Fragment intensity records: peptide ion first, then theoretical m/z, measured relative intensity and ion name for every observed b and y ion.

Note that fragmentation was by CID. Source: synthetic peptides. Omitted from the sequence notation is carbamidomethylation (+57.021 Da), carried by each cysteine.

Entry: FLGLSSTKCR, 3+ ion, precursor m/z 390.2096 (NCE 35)
BEGIN PEAKS
* 175.119 ... 1 <y1>
* 261.160 ... 12 <b2>
* 318.181 ... 1 <b3>
* 326.166 ... 1 <y5^2>
* 335.150 ... 1 <y2>
* 369.682 ... 1 <y6^2>
* 417.740 ... 1 <b8^2>
* 426.224 ... 1 <y7^2>
* 431.265 ... 1 <b4>
* 454.735 ... 100 <y8^2>
* 463.245 ... 1 <y3>
* 511.277 ... 7 <y9^2>
* 518.297 ... 1 <b5>
* 564.292 ... 1 <y4>
* 605.329 ... 1 <b6>
* 651.324 ... 1 <y5>
* 706.377 ... 1 <b7>
* 738.356 ... 1 <y6>
END PEAKS

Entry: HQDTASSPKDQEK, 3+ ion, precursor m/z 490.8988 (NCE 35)
BEGIN PEAKS
* 147.113 ... 1 <y1>
* 266.125 ... 2 <b2>
* 276.155 ... 1 <y2>
* 324.172 ... 1 <y5^2>
* 364.154 ... 1 <b7^2>
* 372.698 ... 5 <y6^2>
* 381.152 ... 1 <b3>
* 404.214 ... 2 <y3>
* 412.680 ... 100 <b8^2>
* 416.214 ... 4 <y7^2>
* 459.730 ... 6 <y8^2>
* 476.728 ... 3 <b9^2>
* 482.199 ... 31 <b4>
* 519.241 ... 2 <y4>
* 534.241 ... 8 <b10^2>
* 545.772 ... 1 <y10^2>
* 553.237 ... 6 <b5>
* 598.271 ... 2 <b11^2>
* 603.286 ... 13 <y11^2>
* 640.269 ... 2 <b6>
* 647.336 ... 1 <y5>
* 662.792 ... 5 <b12^2>
* 667.315 ... 16 <y12^2>
* 727.301 ... 3 <b7>
* 744.389 ... 4 <y6>
* 831.421 ... 1 <y7>
* 918.453 ... 1 <y8>
* 1090.537 ... 1 <y10>
END PEAKS

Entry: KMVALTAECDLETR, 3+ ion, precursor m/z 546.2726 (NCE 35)
BEGIN PEAKS
* 175.119 ... 12 <y1>
* 180.109 ... 1 <b3^2>
* 203.108 ... 1 <y3^2>
* 259.650 ... 9 <y4^2>
* 260.143 ... 5 <b2>
* 272.170 ... 3 <b5^2>
* 276.167 ... 57 <y2>
* 317.164 ... 7 <y5^2>
* 322.694 ... 5 <b6^2>
* 358.212 ... 11 <b7^2>
* 359.211 ... 27 <b3>
* 397.179 ... 69 <y6^2>
* 405.209 ... 96 <y3>
* 422.733 ... 33 <b8^2>
* 430.248 ... 21 <b4>
* 461.700 ... 38 <y7^2>
* 497.219 ... 60 <y8^2>
* 502.749 ... 58 <b9^2>
* 518.293 ... 60 <y4>
* 543.332 ... 1 <b5>
* 560.262 ... 23 <b10^2>
* 604.285 ... 20 <y10^2>
* 616.804 ... 45 <b11^2>
* 633.320 ... 91 <y5>
* 639.803 ... 16 <y11^2>
* 644.380 ... 42 <b6>
* 681.326 ... 100 <b12^2>
* 689.338 ... 9 <y12^2>
* 715.417 ... 45 <b7>
* 731.849 ... 32 <b13^2>
* 754.858 ... 68 <y13^2>
* 793.351 ... 92 <y6>
* 844.460 ... 33 <b8>
* 922.393 ... 31 <y7>
* 993.431 ... 5 <y8>
* 1004.490 ... 6 <b9>
* 1094.478 ... 1 <y9>
* 1119.517 ... 7 <b10>
* 1232.601 ... 1 <b11>
* 1278.599 ... 1 <y11>
END PEAKS

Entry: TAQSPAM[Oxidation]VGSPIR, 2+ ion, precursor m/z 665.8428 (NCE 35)
BEGIN PEAKS
* 288.203 ... 1 <y2>
* 301.151 ... 5 <b3>
* 385.256 ... 25 <y3>
* 388.183 ... 19 <b4>
* 388.210 ... 19 <y7^2>
* 472.255 ... 33 <y9^2>
* 472.288 ... 33 <y4>
* 485.235 ... 2 <b5>
* 515.771 ... 8 <y10^2>
* 529.309 ... 40 <y5>
* 556.273 ... 2 <b6>
* 579.800 ... 74 <y11^2>
* 615.319 ... 5 <y12^2>
* 628.378 ... 16 <y6>
* 703.308 ... 4 <b7>
* 775.413 ... 8 <y7>
* 802.376 ... 17 <b8>
* 846.450 ... 5 <y8>
* 859.398 ... 7 <b9>
* 943.503 ... 100 <y9>
* 946.430 ... 11 <b10>
* 1030.535 ... 56 <y10>
* 1043.483 ... 1 <b11>
* 1156.567 ... 6 <b12>
* 1158.594 ... 4 <y11>
END PEAKS

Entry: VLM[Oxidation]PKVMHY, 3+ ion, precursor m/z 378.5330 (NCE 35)
BEGIN PEAKS
* 160.074 ... 1 <y2^2>
* 182.081 ... 5 <y1>
* 213.160 ... 5 <b2>
* 275.128 ... 1 <y4^2>
* 293.175 ... 1 <b5^2>
* 319.140 ... 1 <y2>
* 339.176 ... 1 <y5^2>
* 342.709 ... 1 <b6^2>
* 360.195 ... 4 <b3>
* 387.702 ... 3 <y6^2>
* 408.230 ... 1 <b7^2>
* 450.181 ... 1 <y3>
* 457.248 ... 1 <b4>
* 461.220 ... 36 <y7^2>
* 476.759 ... 5 <b8^2>
* 517.762 ... 100 <y8^2>
* 549.249 ... 1 <y4>
* 585.343 ... 1 <b5>
* 677.344 ... 1 <y5>
* 684.411 ... 1 <b6>
* 774.397 ... 3 <y6>
* 815.452 ... 1 <b7>
END PEAKS

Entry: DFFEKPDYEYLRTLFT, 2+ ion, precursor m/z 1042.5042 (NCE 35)
BEGIN PEAKS
* 380.218 ... 1 <y3>
* 410.171 ... 6 <b3>
* 481.266 ... 1 <y4>
* 539.214 ... 8 <b4>
* 586.251 ... 1 <b9^2>
* 603.314 ... 1 <y9^2>
* 637.367 ... 6 <y5>
* 667.309 ... 2 <b5>
* 709.354 ... 1 <y11^2>
* 724.324 ... 1 <b11^2>
* 750.451 ... 4 <y6>
* 764.361 ... 6 <b6>
* 773.401 ... 9 <y12^2>
* 802.375 ... 4 <b12^2>
* 837.922 ... 5 <y13^2>
* 852.899 ... 7 <b13^2>
* 879.388 ... 12 <b7>
* 909.441 ... 19 <b14^2>
* 911.457 ... 10 <y14^2>
* 913.514 ... 12 <y7>
* 982.975 ... 23 <b15^2>
* 984.991 ... 36 <y15^2>
* 1042.452 ... 1 <b8>
* 1042.557 ... 1 <y8>
* 1171.494 ... 3 <b9>
* 1205.620 ... 26 <y9>
* 1320.647 ... 5 <y10>
* 1334.558 ... 1 <b10>
* 1417.700 ... 100 <y11>
* 1447.642 ... 2 <b11>
* 1545.795 ... 5 <y12>
* 1603.743 ... 1 <b12>
* 1674.837 ... 2 <y13>
* 1704.790 ... 1 <b13>
* 1817.875 ... 1 <b14>
* 1821.906 ... 1 <y14>
* 1964.943 ... 1 <b15>
END PEAKS

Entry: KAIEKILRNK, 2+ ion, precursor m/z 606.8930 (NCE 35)
BEGIN PEAKS
* 200.139 ... 1 <b2>
* 261.156 ... 3 <y2>
* 285.684 ... 1 <b5^2>
* 313.223 ... 3 <b3>
* 322.216 ... 1 <y5^2>
* 342.226 ... 1 <b6^2>
* 386.264 ... 2 <y6^2>
* 417.257 ... 7 <y3>
* 442.266 ... 7 <b4>
* 450.785 ... 1 <y7^2>
* 476.819 ... 7 <b8^2>
* 507.327 ... 14 <y8^2>
* 530.341 ... 11 <y4>
* 533.840 ... 30 <b9^2>
* 542.846 ... 100 <y9^2>
* 570.361 ... 8 <b5>
* 643.425 ... 18 <y5>
* 683.445 ... 5 <b6>
* 771.520 ... 16 <y6>
* 796.529 ... 5 <b7>
* 900.562 ... 12 <y7>
* 952.630 ... 6 <b8>
* 1013.647 ... 5 <y8>
* 1066.673 ... 2 <b9>
* 1084.684 ... 9 <y9>
END PEAKS

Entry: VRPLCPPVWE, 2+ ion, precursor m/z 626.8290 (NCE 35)
BEGIN PEAKS
* 256.177 ... 10 <b2>
* 334.140 ... 39 <y2>
* 353.230 ... 1 <b3>
* 362.202 ... 1 <b6^2>
* 410.729 ... 3 <b7^2>
* 433.208 ... 1 <y3>
* 460.263 ... 11 <b8^2>
* 466.314 ... 8 <b4>
* 530.261 ... 9 <y4>
* 553.302 ... 100 <b9^2>
* 577.295 ... 1 <y9^2>
* 723.397 ... 2 <b6>
* 787.344 ... 6 <y6>
* 820.450 ... 1 <b7>
* 900.428 ... 1 <y7>
* 919.518 ... 85 <b8>
* 997.481 ... 25 <y8>
* 1105.598 ... 5 <b9>
* 1153.582 ... 1 <y9>
END PEAKS

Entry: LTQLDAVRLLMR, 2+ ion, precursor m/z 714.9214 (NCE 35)
BEGIN PEAKS
* 215.139 ... 1 <b2>
* 306.159 ... 6 <y2>
* 343.198 ... 5 <b3>
* 394.252 ... 1 <y6^2>
* 419.243 ... 6 <y3>
* 429.771 ... 100 <y7^2>
* 449.261 ... 2 <b8^2>
* 456.282 ... 4 <b4>
* 487.284 ... 7 <y8^2>
* 532.328 ... 16 <y4>
* 543.826 ... 4 <y9^2>
* 562.345 ... 2 <b10^2>
* 571.309 ... 7 <b5>
* 607.856 ... 13 <y10^2>
* 642.346 ... 9 <b6>
* 658.379 ... 13 <y11^2>
* 688.429 ... 5 <y5>
* 741.414 ... 2 <b7>
* 787.497 ... 1 <y6>
* 858.534 ... 14 <y7>
* 897.515 ... 10 <b8>
* 973.561 ... 4 <y8>
* 1010.599 ... 6 <b9>
* 1086.645 ... 2 <y9>
* 1123.683 ... 10 <b10>
* 1214.704 ... 1 <y10>
* 1254.724 ... 33 <b11>
* 1315.751 ... 1 <y11>
END PEAKS

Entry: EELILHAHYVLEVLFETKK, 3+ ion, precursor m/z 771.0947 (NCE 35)
BEGIN PEAKS
* 253.153 ... 2 <y4^2>
* 259.092 ... 4 <b2>
* 275.208 ... 4 <y2>
* 368.205 ... 2 <b6^2>
* 372.177 ... 11 <b3>
* 376.255 ... 14 <y3>
* 383.229 ... 6 <y6^2>
* 472.253 ... 5 <b8^2>
* 485.261 ... 8 <b4>
* 497.284 ... 4 <y8^2>
* 505.298 ... 6 <y4>
* 553.785 ... 17 <b9^2>
* 553.826 ... 17 <y9^2>
* 598.345 ... 6 <b5>
* 603.319 ... 22 <b10^2>
* 603.361 ... 22 <y10^2>
* 652.366 ... 36 <y5>
* 659.861 ... 19 <b11^2>
* 724.383 ... 44 <b12^2>
* 735.404 ... 40 <b6>
* 753.422 ... 100 <y12^2>
* 765.451 ... 7 <y6>
* 773.917 ... 4 <b13^2>
* 788.940 ... 14 <y13^2>
* 806.441 ... 18 <b7>
* 830.459 ... 16 <b14^2>
* 857.470 ... 32 <y14^2>
* 864.519 ... 24 <y7>
* 903.993 ... 4 <b15^2>
* 943.500 ... 13 <b8>
* 968.514 ... 10 <b16^2>
* 993.562 ... 44 <y8>
* 1019.038 ... 15 <b17^2>
* 1027.096 ... 21 <y17^2>
* 1083.086 ... 16 <b18^2>
* 1091.617 ... 7 <y18^2>
* 1106.563 ... 26 <b9>
* 1106.646 ... 26 <y9>
* 1205.631 ... 13 <b10>
* 1205.714 ... 13 <y10>
* 1318.715 ... 1 <b11>
* 1368.777 ... 3 <y11>
* 1447.758 ... 1 <b12>
* 1505.836 ... 2 <y12>
* 1546.826 ... 1 <b13>
* 1576.873 ... 1 <y13>
* 1806.979 ... 1 <b15>
END PEAKS

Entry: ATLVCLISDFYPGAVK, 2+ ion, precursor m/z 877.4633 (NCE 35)
BEGIN PEAKS
* 246.181 ... 1 <y2>
* 286.176 ... 1 <b3>
* 317.218 ... 1 <y3>
* 374.240 ... 2 <y4>
* 385.245 ... 4 <b4>
* 471.293 ... 59 <y5>
* 492.245 ... 1 <y9^2>
* 545.275 ... 5 <b5>
* 605.329 ... 1 <y11^2>
* 634.356 ... 22 <y6>
* 658.359 ... 17 <b6>
* 685.345 ... 4 <y12^2>
* 734.879 ... 20 <y13^2>
* 771.443 ... 24 <b7>
* 781.424 ... 14 <y7>
* 791.421 ... 8 <y14^2>
* 841.945 ... 2 <y15^2>
* 858.475 ... 9 <b8>
* 896.451 ... 25 <y8>
* 973.502 ... 7 <b9>
* 983.483 ... 100 <y9>
* 1096.567 ... 74 <y10>
* 1120.571 ... 10 <b10>
* 1209.651 ... 31 <y11>
* 1283.634 ... 45 <b11>
* 1369.682 ... 34 <y12>
* 1380.687 ... 1 <b12>
* 1437.708 ... 1 <b13>
* 1468.750 ... 3 <y13>
* 1508.745 ... 7 <b14>
* 1581.834 ... 1 <y14>
* 1607.814 ... 6 <b15>
END PEAKS

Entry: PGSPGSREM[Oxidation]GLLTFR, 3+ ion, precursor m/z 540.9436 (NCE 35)
BEGIN PEAKS
* 155.081 ... 2 <b2>
* 175.119 ... 1 <y1>
* 212.121 ... 1 <y3^2>
* 242.114 ... 13 <b3>
* 268.663 ... 1 <y4^2>
* 320.164 ... 1 <b7^2>
* 322.187 ... 1 <y2>
* 325.205 ... 1 <y5^2>
* 339.166 ... 1 <b4>
* 353.716 ... 1 <y6^2>
* 384.685 ... 1 <b8^2>
* 396.188 ... 1 <b5>
* 423.235 ... 4 <y3>
* 427.234 ... 1 <y7^2>
* 458.203 ... 1 <b9^2>
* 483.220 ... 1 <b6>
* 486.714 ... 1 <b10^2>
* 536.319 ... 5 <y4>
* 569.805 ... 1 <y9^2>
* 599.798 ... 1 <b12^2>
* 613.322 ... 10 <y10^2>
* 639.321 ... 1 <b7>
* 641.832 ... 12 <y11^2>
* 649.403 ... 1 <y5>
* 650.322 ... 1 <b13^2>
* 690.359 ... 100 <y12^2>
* 706.425 ... 3 <y6>
* 723.856 ... 1 <b14^2>
* 733.875 ... 39 <y13^2>
* 762.385 ... 45 <y14^2>
* 768.363 ... 1 <b8>
* 853.460 ... 1 <y7>
* 915.399 ... 1 <b9>
* 982.503 ... 1 <y8>
* 1085.504 ... 1 <b11>
END PEAKS